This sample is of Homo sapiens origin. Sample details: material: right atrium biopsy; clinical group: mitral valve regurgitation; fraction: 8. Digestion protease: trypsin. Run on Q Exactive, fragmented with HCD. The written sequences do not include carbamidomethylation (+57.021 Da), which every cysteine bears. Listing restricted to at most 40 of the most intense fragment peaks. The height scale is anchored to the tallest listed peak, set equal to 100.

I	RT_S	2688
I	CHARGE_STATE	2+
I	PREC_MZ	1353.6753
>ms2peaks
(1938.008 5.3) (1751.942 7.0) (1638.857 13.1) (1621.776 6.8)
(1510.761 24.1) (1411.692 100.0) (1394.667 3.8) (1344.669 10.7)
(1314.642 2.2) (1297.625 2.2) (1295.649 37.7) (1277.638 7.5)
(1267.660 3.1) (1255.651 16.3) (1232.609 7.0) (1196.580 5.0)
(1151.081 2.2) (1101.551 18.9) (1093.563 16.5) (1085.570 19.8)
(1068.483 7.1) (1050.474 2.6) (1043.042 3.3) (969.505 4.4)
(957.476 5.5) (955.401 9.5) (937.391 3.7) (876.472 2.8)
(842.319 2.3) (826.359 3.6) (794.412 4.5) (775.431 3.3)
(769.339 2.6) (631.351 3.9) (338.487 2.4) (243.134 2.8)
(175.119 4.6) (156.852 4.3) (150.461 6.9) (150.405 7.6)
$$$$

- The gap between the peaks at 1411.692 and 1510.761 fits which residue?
  Difference 99.069, in line with valine (V) (residue mass 99.068).

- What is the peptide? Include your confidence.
  #1 IEYDTFGELKVPNDKYYGAQTVR | almost certain

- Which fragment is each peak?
  y(1) +R (175.119), y(6) (631.351), y(7) +Y (794.412), y(8) +Y (957.476), y(9) +K (1085.570), y(11) +ND (1314.642), y(12) +P (1411.692), y(13) +V (1510.761), y(14) +K (1638.857), y(15) +L (1751.942), y(15)^2 (876.472), y(17) +GE (1938.008), y(17)^2 (969.505), y(18)^2 +F (1043.042), y(19)^2 +T (1093.563), y(20)^2 +D (1151.081), y(21)^2 +Y (1232.609), b(2) +IE (243.134), b(6) (769.339), b(7) +G (826.359), b(8) +E (955.401), b(9) +L (1068.483), b(10) +K (1196.580), b(11) +V (1295.649), b(14) +PND (1621.776), y(11)-NH3 (1297.625), y(12)-NH3 (1394.667), b(8)-H2O (937.391), b(9)-H2O (1050.474), b(11)-H2O (1277.638), a(11) (1267.660), p-H2O^2 (1344.669)

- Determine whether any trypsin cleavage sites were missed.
  2, namely after K10 and K15.

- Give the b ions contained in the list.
  b2, b6, b7, b8, b9, b10, b11 and b14.

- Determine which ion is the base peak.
  The signal at m/z 1411.692 corresponds to y(12), namely the last 12 residues (PNDKYYGAQTVR), charge 1+.